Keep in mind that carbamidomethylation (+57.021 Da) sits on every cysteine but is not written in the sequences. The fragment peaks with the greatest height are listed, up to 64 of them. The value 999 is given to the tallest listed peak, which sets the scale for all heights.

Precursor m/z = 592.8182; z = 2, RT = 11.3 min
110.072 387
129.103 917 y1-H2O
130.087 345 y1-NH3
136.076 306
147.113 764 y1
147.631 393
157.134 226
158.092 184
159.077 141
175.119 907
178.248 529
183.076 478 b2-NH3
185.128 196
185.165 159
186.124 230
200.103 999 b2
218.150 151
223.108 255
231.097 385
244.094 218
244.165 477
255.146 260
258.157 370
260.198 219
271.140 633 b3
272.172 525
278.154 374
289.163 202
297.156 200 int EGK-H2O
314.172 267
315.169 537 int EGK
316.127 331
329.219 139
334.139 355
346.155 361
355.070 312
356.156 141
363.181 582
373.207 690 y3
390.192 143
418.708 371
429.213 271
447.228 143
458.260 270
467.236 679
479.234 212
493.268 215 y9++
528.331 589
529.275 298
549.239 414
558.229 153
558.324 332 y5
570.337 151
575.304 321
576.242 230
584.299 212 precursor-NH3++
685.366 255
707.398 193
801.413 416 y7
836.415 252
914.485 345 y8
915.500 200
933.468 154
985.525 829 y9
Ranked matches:
1. AQALNEGKPEK 99%
Mods: none | Matched intensity: 35% | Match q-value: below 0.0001 | Source protein: Elongation factor Ts (tsf, Q2RJP2) | Protein positions: 127-137 | Species: Moorella thermoacetica | Residues whose order the peaks leave open: A1-Q2, N5-E6, G7-K8, P9-E10

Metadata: Sample source (organism): Moorella thermoacetica ATCC 39073. Sample conditions: strain: ATCC 39073. The sample was digested using trypsin. Run on Orbitrap Fusion Lumos, fragmented with HCD.